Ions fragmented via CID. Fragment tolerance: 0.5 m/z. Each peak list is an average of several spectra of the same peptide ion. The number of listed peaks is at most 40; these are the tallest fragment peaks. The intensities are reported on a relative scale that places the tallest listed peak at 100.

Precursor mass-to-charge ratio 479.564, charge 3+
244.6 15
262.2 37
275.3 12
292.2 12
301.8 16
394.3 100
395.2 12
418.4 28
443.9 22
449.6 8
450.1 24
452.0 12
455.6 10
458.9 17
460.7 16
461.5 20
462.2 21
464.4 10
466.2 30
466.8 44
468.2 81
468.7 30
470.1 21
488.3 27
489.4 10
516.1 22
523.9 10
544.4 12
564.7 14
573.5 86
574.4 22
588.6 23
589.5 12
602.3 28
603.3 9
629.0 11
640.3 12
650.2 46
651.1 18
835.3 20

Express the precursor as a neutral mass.
First m/z − 1.00728, then × 3: 1435.670 Da.

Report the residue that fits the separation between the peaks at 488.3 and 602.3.
That is a gap of 114.0, so it matches asparagine (N) (residue mass 114.0).

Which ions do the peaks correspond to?
262.2: y2
488.3: y4
602.3: y5
394.3: y7²⁺
452.0: y8²⁺
516.1: y9²⁺
573.5: y10²⁺
292.2: b2
650.2: b5
418.4: b7²⁺
523.9: b9²⁺
588.6: b10²⁺
466.2: b8-H2O²⁺
301.8: y5²⁺ or y8³⁺
489.4: y4 13C
603.3: y5 13C
651.1: b5 13C

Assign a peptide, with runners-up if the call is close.
YQDKDGKNPESR
Assignment confidence: near certain
Also possible: nothing close

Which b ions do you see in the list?
b2, b5, b7, b9 and b10.

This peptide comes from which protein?
Aldo-keto reductase family 7 member A3 (Akr7a3, P38918), residues 207 to 218.

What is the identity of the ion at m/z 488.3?
The annotation at m/z 488.3 is y4, which stands for the last 4 residues (PESR), charge 1+.